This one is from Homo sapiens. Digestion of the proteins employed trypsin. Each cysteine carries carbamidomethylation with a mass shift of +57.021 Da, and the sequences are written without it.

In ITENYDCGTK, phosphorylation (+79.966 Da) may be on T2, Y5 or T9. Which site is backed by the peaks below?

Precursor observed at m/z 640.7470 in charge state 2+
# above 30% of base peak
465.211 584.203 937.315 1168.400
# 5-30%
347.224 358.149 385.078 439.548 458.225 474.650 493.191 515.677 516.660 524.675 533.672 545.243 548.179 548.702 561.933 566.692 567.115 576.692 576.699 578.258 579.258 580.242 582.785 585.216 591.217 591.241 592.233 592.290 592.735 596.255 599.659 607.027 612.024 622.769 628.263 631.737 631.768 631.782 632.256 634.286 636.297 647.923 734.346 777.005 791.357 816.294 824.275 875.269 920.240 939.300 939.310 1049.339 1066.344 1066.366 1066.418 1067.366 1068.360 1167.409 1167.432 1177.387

With the modification on Y5 there is a fit to b4 at 458.225, y8^2 at 533.672 and y7 at 937.315; with it on T2 there is not. The modification must be on Y5, not on T9, to fit y4 at 465.211, y5 at 580.242 and b6 at 816.294. The site turns out to be Y5: ITENY(ph)DCGTK.

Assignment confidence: secure
Assignments: b4 (458.225) | y4 (465.211) | y8-18^2 (524.675) | y8^2 (533.672) | y5 (580.242) | y9^2 (584.203) | p-18^2 (631.737) | b6 (816.294) | y7 (937.315) | y8-17 (1049.339) | y8 (1066.344) | y9 (1167.409)